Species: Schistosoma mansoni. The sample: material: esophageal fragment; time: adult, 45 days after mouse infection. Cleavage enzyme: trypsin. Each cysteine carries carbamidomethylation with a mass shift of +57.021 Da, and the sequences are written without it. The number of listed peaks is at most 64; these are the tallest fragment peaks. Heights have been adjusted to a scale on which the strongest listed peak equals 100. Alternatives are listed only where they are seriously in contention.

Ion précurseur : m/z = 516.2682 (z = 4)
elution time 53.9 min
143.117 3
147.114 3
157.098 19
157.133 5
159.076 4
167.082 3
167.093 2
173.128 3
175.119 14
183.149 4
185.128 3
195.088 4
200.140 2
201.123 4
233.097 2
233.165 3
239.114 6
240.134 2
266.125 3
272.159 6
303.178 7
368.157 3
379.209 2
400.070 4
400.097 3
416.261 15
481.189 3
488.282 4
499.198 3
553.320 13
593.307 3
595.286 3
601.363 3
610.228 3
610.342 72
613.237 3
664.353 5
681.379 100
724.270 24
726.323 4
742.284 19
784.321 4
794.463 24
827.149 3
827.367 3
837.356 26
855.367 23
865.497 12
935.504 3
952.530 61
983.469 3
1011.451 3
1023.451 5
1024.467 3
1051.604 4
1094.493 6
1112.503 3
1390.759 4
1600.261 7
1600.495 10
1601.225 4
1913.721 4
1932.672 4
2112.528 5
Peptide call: GVEMTHENLVSAIAGHLQR
Probability correct: 0.99
Monoisotopic mass: 2061.0426 Da; Precursor mass error: +0.6 ppm; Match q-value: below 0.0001; Taxon: Schistosoma mansoni; Precursor neutral mass: 2061.044 Da
Labelled peaks:
y1 175.119
y2 303.178
y3 416.261
y4 553.320
y5 610.342
y6 681.379
y7 794.463
y8 865.497
y9 952.530
y10 1051.604
b2 157.098
b7 784.321
b9 1011.451
y6-NH3 664.353
y9-NH3 935.504
int AI-CO 157.133
int SA 159.076
int GH-CO 167.093
int AI 185.128
int GH 195.088
int MT 233.097
int TH 239.114
int AGH 266.125
int SAI 272.159
int THE 368.157
int HLQ 379.209
int EMTH 499.198